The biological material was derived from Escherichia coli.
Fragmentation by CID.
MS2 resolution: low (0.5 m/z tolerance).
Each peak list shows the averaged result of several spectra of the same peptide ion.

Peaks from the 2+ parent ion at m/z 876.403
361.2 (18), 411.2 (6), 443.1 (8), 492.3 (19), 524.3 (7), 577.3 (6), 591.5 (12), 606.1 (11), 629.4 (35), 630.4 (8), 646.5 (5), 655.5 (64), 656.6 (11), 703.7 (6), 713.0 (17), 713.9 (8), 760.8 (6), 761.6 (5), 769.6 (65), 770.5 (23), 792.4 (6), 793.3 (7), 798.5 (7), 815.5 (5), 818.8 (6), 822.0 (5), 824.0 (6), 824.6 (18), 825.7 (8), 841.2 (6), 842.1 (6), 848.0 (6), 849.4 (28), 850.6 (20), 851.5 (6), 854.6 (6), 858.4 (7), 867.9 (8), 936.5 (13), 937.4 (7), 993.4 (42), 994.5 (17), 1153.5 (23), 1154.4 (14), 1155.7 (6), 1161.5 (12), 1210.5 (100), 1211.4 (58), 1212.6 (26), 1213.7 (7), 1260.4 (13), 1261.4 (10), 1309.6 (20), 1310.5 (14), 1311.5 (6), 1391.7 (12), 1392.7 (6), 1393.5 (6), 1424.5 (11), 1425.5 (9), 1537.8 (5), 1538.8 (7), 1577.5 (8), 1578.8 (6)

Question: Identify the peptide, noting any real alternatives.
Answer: TILDVGC[Carbamidomethyl]GSGYHMWR
How sure: 0.99

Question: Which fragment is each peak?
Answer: y2 361.2, y3 492.3, y4 629.4, y5 792.4, y6 849.4, y7 936.5, y8 993.4, y9 1153.5, y9++ 577.3, y10 1210.5, y10++ 606.1, y11 1309.6, y11++ 655.5, y12 1424.5, y12++ 713.0, y13 1537.8, y13++ 769.6, b13 1391.7, b5-H2O 524.3, b8-H2O 798.5, y4 13C 630.4, y7 13C 937.4, y8 13C 994.5, y9 13C 1154.4, y10 13C 1211.4, y11 13C 1310.5, b13 13C 1392.7, y12 13C 1425.5

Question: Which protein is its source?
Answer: tRNA U34 carboxymethyltransferase (cmoB, P76291), residues 125 to 139.